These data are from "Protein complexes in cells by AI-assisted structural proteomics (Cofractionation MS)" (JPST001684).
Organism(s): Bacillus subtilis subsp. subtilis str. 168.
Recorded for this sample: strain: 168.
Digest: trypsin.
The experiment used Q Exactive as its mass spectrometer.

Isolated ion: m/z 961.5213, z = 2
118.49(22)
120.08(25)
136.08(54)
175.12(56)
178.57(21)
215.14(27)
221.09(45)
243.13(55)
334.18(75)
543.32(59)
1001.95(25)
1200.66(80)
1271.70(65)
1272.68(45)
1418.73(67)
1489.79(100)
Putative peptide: not identified